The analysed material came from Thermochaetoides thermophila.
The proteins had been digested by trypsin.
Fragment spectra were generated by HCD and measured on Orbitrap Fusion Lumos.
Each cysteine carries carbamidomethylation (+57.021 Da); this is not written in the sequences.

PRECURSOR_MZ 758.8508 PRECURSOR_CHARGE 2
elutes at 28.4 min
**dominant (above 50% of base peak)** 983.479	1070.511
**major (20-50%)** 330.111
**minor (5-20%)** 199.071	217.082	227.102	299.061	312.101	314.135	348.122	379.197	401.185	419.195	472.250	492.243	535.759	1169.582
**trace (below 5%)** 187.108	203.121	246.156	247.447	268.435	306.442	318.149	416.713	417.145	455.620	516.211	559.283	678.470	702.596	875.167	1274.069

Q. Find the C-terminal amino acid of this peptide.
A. Residue: arginine (R).

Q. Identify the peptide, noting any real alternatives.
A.
  ESMVSPEPTSPEAR 0.99

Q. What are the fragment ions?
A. internal VS 187.108, b2-H2O 199.071, b2 217.082, internal PE 227.102, y2 246.156, internal SPE 314.135, internal SMV 318.149, b3-H2O 330.111, b3 348.122, y7++ 379.197, y4 472.250, y9++ 492.243, b5-H2O 516.211, y10++ 535.759, y5 559.283, y9 983.479, y10 1070.511, y11 1169.582

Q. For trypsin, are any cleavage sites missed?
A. None present.

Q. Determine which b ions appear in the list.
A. b2 and b3.

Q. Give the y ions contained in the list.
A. y2, y4, y5, y7, y9, y10 and y11.